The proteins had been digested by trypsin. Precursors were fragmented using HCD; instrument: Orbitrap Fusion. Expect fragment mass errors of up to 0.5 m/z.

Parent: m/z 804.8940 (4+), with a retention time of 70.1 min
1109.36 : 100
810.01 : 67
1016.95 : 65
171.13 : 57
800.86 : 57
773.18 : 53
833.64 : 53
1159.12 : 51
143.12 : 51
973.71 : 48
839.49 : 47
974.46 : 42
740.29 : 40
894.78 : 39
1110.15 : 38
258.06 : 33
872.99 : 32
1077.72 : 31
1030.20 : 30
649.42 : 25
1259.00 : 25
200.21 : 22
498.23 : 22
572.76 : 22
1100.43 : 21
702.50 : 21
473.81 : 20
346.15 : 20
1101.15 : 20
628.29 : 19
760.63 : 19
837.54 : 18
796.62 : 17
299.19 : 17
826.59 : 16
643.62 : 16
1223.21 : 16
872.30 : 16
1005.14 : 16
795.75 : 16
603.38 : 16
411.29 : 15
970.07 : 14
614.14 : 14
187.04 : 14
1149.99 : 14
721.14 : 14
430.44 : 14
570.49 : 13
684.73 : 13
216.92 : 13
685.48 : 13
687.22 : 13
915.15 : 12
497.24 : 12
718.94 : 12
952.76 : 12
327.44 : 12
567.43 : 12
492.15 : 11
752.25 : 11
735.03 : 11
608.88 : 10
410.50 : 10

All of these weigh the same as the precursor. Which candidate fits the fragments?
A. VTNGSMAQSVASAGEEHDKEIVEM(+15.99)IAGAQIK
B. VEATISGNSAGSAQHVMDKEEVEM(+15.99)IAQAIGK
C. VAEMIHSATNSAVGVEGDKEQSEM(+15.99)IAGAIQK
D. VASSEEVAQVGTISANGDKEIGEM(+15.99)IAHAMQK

D, sequence VASSEEVAQVGTISANGDKEIGEM(+15.99)IAHAMQK. Count of matched b and y ions: 3 for A, 7 for B, 6 for C and 19 for D.

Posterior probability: 85%
Other contenders: VASSEEVAQVGTISANGDKEIGEMIAHAM(+15.99)QK (prob. 10%)
Fragment ions for the first candidate: 1109.36 is y21^2+, 171.13 is b2, 773.18 is b8, 143.12 is a2, 973.71 is y18^2+, 894.78 is y16^2+, 258.06 is b3, 1030.20 is y19^2+, 649.42 is y18^3+, 837.54 is y15^2+, 872.30 is y25^3+, 603.38 is b6, 614.14 is y5, 687.22 is y19^3+ or y12^2+, 915.15 is y26^3+